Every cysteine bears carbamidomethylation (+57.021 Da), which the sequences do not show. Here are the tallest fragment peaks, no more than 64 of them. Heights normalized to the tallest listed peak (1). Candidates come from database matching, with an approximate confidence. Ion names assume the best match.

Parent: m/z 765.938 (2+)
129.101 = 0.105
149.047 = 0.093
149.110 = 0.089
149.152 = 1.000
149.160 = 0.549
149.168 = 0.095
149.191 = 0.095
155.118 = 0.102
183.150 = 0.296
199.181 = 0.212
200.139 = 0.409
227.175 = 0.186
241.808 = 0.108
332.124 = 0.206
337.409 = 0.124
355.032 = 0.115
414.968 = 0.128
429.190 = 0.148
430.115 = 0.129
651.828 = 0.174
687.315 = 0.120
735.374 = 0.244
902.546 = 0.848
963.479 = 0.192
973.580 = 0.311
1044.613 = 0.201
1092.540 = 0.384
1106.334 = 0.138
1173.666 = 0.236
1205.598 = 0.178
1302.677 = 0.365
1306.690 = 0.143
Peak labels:
y8	902.546
y9 +A	973.580
y10 +A	1044.613
y11 +E	1173.666
b2 +IL	227.175
a2	199.181
Possible peptides:
1) ILMEAAPGLLALYR	0.90
From protein: Dol-P-Man:Man(7)GlcNAc(2)-PP-Dol alpha-1,6-mannosyltransferase (ALG12, Q9BV10); Peptide ends: one end was not made by the enzyme; Residues the ladder does not order: P7-R14

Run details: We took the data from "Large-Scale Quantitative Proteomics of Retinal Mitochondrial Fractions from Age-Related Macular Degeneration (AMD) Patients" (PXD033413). This one is from Homo sapiens. Recorded for this sample: material: retinal pigment epithelium, organelle-enriched fraction; clinical group: early AMD (Minnesota Grading System stage 2). Protease for the digest: trypsin. MS used: Orbitrap Fusion Lumos.